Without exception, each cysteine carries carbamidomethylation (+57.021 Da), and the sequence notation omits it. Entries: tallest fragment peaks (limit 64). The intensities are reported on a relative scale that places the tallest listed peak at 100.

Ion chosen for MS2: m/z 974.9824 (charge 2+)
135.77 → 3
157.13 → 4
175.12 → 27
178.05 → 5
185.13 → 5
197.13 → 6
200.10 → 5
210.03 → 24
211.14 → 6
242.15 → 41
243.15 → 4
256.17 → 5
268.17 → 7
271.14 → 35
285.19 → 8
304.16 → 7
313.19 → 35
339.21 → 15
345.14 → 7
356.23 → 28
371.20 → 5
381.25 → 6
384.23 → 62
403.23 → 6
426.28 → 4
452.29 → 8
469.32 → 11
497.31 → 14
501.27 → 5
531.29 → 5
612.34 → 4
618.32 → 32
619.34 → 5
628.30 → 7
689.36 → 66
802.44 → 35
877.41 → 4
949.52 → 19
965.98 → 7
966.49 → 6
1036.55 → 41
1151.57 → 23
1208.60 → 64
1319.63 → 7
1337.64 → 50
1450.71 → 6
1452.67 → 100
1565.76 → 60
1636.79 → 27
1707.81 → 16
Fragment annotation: 175.12 is y1; 304.16 is y2; 403.23 is y3; 531.29 is y4; 618.32 is y5; 689.36 is y6; 802.44 is y7; 949.52 is y8; 1036.55 is y9; 1151.57 is y10; 1208.60 is y11; 1337.64 is y12; 1452.67 is y13; 1565.76 is y14; 1636.79 is y15; 1707.81 is y16; 242.15 is b3; 313.19 is b4; 384.23 is b5; 497.31 is b6; 612.34 is b7; 1319.63 is y12-H2O; 285.19 is a4; 356.23 is a5; 965.98 is precursor-H2O^2; 157.13 is AI-CO internal; 185.13 is AI internal; 256.17 is AIA internal
Plausible peptides:
1. GAIAALDEGDSFIASQVER	0.99
Chemical formula: C83H133N23O31 | Theoretical neutral mass: 1947.9538 Da | Precursor mass error: -1.8 ppm

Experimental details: Digestion was done with trypsin. The mass spectrometer was Q Exactive.